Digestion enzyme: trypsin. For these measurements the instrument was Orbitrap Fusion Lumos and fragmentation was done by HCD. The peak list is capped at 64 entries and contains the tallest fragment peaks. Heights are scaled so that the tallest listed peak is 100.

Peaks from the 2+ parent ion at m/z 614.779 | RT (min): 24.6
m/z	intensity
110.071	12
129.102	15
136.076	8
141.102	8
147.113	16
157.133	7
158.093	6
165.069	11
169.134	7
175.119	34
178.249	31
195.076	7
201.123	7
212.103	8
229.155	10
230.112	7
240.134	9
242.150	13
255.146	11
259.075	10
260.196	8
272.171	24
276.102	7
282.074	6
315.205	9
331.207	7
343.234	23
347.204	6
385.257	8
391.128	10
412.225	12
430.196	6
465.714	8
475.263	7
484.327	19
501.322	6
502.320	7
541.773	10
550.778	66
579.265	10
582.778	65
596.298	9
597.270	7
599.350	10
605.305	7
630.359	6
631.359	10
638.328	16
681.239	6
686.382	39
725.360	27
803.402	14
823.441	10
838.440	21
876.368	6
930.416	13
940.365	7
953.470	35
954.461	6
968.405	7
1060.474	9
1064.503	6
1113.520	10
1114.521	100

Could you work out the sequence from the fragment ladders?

The precursor's neutral mass is 1227.543 Da, given m/z 614.779 and charge 2+.

y series, read from the C-terminus, beginning at water plus a proton (19.018):
y1 175.119: +156.101 = R
y2 272.171: +97.052 = P
y3 385.257: +113.086 = L/I
y4 484.327: +99.070 = V
y5 599.350: +115.023 = D
y6 686.382: +87.032 = S
y7 823.441: +137.059 = H
Final y -> MH+: 405.11 = residues left unassigned

Putting the steps together: <gap 405.11>HSDVLPR. This is not a full sequence. Mass does not tell L from I, so L stands for either.

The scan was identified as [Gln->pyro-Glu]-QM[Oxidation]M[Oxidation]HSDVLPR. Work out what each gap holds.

[Gln->pyro-Glu]-QM[Oxidation]M[Oxidation] weighs 405.103, for the gap of 405.11.
Peptide mass: 1227.538 Da (calculated).

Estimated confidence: 99%
Peak identities:
* 582.78 = p-CH4SO++
* 686.38 = y(6)+
* 175.12 = y(1)+
* 272.17 = y(2)+
* 484.33 = y(4)+
* 110.07 = imm H
* 412.23 = y(7)++
* 255.15 = y(2)-NH3+
* 599.35 = y(5)+
* 823.44 = y(7)+
* 259.08 = b(2)+
* 385.26 = y(3)+
* 940.37 = b(8)-NH3+
* 195.08 = b(2)-CH4SO+
* 158.09 = y(1)-NH3+
Apparently also in the isolation window: M[Oxidation]QDLSYQATR, charge 2, m/z 614.79; its peaks: b(2)+ 276.10, y(3)+ 347.20, b(3)+ 391.13, y(4)+ 475.26, y(5)+ 638.33, y(6)+ 725.36, y(7)+ 838.44, y(8)+ 953.47